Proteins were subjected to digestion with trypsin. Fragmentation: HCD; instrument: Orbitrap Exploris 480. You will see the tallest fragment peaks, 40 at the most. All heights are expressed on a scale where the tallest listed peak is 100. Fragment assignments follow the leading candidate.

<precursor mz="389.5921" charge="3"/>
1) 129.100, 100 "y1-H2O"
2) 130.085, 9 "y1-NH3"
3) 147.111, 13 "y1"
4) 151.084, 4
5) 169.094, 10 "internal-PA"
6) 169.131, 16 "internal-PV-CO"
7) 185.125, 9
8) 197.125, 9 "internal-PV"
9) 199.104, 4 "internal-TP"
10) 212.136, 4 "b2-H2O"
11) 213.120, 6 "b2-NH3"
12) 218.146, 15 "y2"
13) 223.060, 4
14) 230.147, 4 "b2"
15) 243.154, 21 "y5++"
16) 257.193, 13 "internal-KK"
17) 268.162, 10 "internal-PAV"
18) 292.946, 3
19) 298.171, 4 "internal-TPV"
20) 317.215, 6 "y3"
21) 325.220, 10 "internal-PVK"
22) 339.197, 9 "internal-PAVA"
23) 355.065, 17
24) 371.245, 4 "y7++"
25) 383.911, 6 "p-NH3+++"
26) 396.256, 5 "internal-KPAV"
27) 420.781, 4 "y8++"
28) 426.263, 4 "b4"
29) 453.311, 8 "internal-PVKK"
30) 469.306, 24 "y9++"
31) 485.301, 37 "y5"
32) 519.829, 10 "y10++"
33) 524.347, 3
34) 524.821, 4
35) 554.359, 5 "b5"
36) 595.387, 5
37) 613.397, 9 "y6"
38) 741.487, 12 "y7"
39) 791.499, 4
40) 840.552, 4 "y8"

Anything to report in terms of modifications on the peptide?
None.

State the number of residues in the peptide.
The peptide has 11 residues.

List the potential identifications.
* KTPVKKPAVAK (prob. 99%)

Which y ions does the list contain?
y1, y2, y3, y5, y6, y7, y8, y9 and y10.

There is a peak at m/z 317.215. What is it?
It is y3 at m/z 317.215: the last 3 residues (VAK), charge 1+.

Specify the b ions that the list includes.
b2, b4 and b5.